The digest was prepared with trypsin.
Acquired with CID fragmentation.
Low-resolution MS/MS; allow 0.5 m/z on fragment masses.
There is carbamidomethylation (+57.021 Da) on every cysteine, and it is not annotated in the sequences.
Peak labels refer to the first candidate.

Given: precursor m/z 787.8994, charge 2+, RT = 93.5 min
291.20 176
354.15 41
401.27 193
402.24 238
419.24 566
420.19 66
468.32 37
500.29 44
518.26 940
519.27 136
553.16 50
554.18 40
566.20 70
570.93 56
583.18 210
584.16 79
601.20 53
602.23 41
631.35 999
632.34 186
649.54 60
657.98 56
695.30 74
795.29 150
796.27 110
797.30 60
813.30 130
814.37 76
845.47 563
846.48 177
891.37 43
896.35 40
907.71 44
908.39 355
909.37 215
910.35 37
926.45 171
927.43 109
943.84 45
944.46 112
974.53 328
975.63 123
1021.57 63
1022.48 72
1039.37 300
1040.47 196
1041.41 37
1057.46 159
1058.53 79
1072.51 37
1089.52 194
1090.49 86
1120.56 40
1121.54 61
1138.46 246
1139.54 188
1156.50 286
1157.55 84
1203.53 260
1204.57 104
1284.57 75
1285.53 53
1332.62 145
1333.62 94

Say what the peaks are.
{"y3 +SGK": 291.20, "y4 +Q": 419.24, "y5 +V": 518.26, "y6 +L": 631.35, "y8 +TL": 845.47, "y9 +E": 974.53, "y10 +D": 1089.52, "y11 +N": 1203.53, "y12 +E": 1332.62, "b5": 601.20, "b8 +ETL": 944.46, "b9 +L": 1057.46, "b10 +V": 1156.50, "b11 +Q": 1284.57, "y4-H2O": 401.27, "y4-NH3": 402.24, "y5-H2O": 500.29, "y10-NH3": 1072.51, "b3-H2O": 354.15, "b5-H2O": 583.18, "b7-H2O": 813.30, "b8-H2O": 926.45, "b9-H2O": 1039.37, "b10-H2O": 1138.46, "y4 M+1": 420.19, "y5 M+1": 519.27, "y6 M+1": 632.34, "y8 M+1": 846.48, "b8-H2O M+1": 927.43, "y9 M+1": 975.63, "b9 M+1": 1058.53, "y10 M+1": 1090.49, "b10 M+1": 1157.55, "y11 M+1": 1204.57, "b11 M+1": 1285.53, "y12 M+1": 1333.62}

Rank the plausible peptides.
ELENDETLLVQSGK (0.99)

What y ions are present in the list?
y3, y4, y5, y6, y8, y9, y10, y11 and y12.

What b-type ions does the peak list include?
b5, b8, b9, b10 and b11.

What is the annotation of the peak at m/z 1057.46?
The m/z 1057.46 peak is b9, meaning the first 9 residues (ELENDETLL), charge 1+.